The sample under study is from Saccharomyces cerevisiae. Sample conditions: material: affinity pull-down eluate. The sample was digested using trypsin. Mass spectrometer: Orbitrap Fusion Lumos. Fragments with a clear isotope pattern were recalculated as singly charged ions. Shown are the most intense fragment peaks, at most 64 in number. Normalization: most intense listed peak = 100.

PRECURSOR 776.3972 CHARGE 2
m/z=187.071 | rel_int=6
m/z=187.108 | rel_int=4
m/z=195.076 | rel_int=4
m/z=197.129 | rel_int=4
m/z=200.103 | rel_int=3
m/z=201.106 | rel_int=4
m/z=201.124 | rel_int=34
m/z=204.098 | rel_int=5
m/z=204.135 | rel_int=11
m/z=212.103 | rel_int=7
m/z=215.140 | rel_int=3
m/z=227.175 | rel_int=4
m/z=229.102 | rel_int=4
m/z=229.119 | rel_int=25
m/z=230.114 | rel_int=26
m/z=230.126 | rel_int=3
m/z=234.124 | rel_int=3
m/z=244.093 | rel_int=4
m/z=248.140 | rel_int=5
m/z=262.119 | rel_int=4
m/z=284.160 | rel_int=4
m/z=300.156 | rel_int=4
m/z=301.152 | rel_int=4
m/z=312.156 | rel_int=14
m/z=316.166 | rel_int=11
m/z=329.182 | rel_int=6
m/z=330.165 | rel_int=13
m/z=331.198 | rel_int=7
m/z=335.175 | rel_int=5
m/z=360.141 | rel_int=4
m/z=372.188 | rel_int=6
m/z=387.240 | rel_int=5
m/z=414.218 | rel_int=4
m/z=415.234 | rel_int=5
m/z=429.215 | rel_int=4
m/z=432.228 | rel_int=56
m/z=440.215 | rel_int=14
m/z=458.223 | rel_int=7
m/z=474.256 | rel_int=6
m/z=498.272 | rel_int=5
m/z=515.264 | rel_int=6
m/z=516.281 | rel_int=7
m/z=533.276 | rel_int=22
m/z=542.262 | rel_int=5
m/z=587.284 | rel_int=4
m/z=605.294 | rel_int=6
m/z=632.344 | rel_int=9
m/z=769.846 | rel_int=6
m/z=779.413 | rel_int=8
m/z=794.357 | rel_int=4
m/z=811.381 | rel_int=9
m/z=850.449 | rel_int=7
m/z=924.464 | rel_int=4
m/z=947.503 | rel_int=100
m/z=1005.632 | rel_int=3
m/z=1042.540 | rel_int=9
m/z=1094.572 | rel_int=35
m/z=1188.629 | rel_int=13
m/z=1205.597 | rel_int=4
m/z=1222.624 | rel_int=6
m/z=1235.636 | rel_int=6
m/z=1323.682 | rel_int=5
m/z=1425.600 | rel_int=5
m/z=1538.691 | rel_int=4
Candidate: DLTQFPAFVTPMGK [99%]
PTMs: none
Molecular formula: C72H110N16O20S
Calculated mass: 1550.7803 Da
Mass error: -0.3 ppm
Cleavages seen: 11 of 13
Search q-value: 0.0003
From protein: Pyruvate decarboxylase isozyme 1 (PDC1, P06169)
Species: Saccharomyces cerevisiae
Measured neutral mass: 1550.780 Da
Peptide ends: one end was not made by the enzyme
Order not shown by the fragments: D1-L2, G13-K14
Peak labels: y2-NH3 at 187.108, internal-LT-H2O at 197.129, internal-PM-CO at 201.106, a2 at 201.124, y2 at 204.135, internal-TQ-H2O at 212.103, internal-LT at 215.140, internal-PM at 229.102, b2 at 229.119, internal-TQ at 230.114, b3-H2O at 312.156, internal-FPA at 316.166, b3 at 330.165, y3 at 335.175, y4-H2O at 414.218, internal-PAFV at 415.234, internal-VTPM at 429.215, y4 at 432.228, b4-H2O at 440.215, b4 at 458.223, y9++ at 474.256, y5-H2O at 515.264, internal-PAFVT at 516.281, y5 at 533.276, b5-H2O at 587.284, b5 at 605.294, y6 at 632.344, y7 at 779.413, y8 at 850.449, y9 at 947.503, y10 at 1094.572, y11-NH3 at 1205.597, y11 at 1222.624, y12 at 1323.682